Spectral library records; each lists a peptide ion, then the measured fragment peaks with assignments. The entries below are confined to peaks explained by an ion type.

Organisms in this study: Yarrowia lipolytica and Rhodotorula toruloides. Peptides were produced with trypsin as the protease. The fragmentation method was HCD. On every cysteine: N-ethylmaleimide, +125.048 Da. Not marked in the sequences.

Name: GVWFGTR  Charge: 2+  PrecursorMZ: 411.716
129.101 69 a2
157.096 8 b2
158.092 4 y1-17
159.091 82 imm W
175.118 9 y1
276.164 4 y2
306.159 14 internal-WF-28
316.157 4 y3-17
325.158 73 y5-17^2
333.187 50 y3
333.670 6 y5^2
334.155 4 internal-WF
343.175 5 b3
463.228 5 y4-17
480.255 86 y4
649.306 5 y5-17
666.335 100 y5
Confidence in the match: confident, 99%

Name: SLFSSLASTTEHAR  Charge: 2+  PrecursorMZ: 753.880
120.080 28 imm F
173.127 26 a2
175.118 10 y1
201.122 27 b2
235.109 8 internal-FS
348.193 13 b3
383.218 9 y3
493.260 12 y9^2
512.258 11 y4
580.289 19 y11^2
613.304 14 y5
653.821 46 y12^2
714.354 16 y6
744.878 21 p-18^2
801.383 68 y7
872.421 100 y8
985.507 45 y9
1072.536 40 y10
1159.566 51 y11
1306.639 18 y12
Confidence in the match: confident, 99%